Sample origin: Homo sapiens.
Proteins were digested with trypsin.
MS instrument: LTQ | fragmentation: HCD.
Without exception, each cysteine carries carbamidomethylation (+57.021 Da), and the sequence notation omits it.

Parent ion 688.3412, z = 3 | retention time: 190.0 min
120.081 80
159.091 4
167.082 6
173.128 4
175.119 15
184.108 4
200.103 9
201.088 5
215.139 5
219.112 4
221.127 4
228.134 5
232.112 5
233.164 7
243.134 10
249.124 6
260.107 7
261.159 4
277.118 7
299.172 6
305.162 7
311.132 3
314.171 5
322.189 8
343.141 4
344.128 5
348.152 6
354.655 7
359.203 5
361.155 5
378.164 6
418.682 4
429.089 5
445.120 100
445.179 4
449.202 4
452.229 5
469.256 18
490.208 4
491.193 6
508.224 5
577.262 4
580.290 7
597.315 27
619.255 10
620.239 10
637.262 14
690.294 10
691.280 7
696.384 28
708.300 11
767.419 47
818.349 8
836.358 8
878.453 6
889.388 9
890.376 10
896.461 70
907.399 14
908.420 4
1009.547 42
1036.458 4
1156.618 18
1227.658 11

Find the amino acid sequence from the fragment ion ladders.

The precursor sits at m/z 688.3412 with charge 3+, so the neutral mass is 2062.002 Da.

For the y series, read from the C-terminus and start from water plus a proton (19.018):
y1 175.119: +156.101 = R
y2 322.189: +147.070 = F
y3 469.256: +147.067 = F
y4 597.315: +128.059 = Q
y5 696.384: +99.069 = V
y6 767.419: +71.035 = A
y7 896.461: +129.042 = E
y8 1009.547: +113.086 = L/I
y9 1156.618: +147.071 = F
y10 1227.658: +71.040 = A
Gap between the last y ion and the whole peptide (MH+): 835.35 = an unassigned stretch

b ladder as read from the N-terminus, with a proton (1.007) as the base:
b2 260.107: +259.100 = a gap, perhaps C(+57.02) + V, or M + Q
b3 361.155: +101.048 = T
b4 508.224: +147.069 = F
b5 637.262: +129.038 = E
b6 708.300: +71.038 = A
b7 836.358: +128.058 = Q
b8 907.399: +71.041 = A

That gives (259.100 Da)TFEAQAFLEAVQFFR; these steps do not settle the rest. L is written for L/I.

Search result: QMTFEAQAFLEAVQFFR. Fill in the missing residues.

QM accounts for the 259.100 gap (calc. 259.099).
The whole peptide comes to 2061.998 Da, against 2062.002 measured.

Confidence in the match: 0.99
Identified fragments: 120.08 -> immonium F; 175.12 -> y1; 200.10 -> int. AQ; 201.09 -> int. EA; 215.14 -> int. LE-CO; 219.11 -> int. AF; 221.13 -> int. TF-CO; 228.13 -> int. VQ; 232.11 -> a2; 233.16 -> int. FL-CO; 243.13 -> int. LE; 249.12 -> int. TF; 260.11 -> b2; 261.16 -> int. FL; 277.12 -> int. FE; 299.17 -> int. AVQ; 305.16 -> y2-NH3; 314.17 -> int. LEA; 322.19 -> y2; 343.14 -> b3-H2O; 344.13 -> b3-NH3; 361.16 -> b3; 378.16 -> int. TFE; 449.20 -> int. TFEA; 452.23 -> y3-NH3; 469.26 -> y3; 490.21 -> b4-H2O; 491.19 -> b4-NH3; 508.22 -> b4; 580.29 -> y4-NH3; 597.32 -> y4; 619.26 -> b5-H2O; 620.24 -> b5-NH3; 637.26 -> b5; 690.29 -> b6-H2O; 691.28 -> b6-NH3; 696.38 -> y5; 708.30 -> b6; 767.42 -> y6; 818.35 -> b7-H2O; 836.36 -> b7; 878.45 -> y7-H2O; 889.39 -> b8-H2O; 890.38 -> b8-NH3; 896.46 -> y7; 907.40 -> b8; 1009.55 -> y8; 1036.46 -> b9-H2O; 1156.62 -> y9; 1227.66 -> y10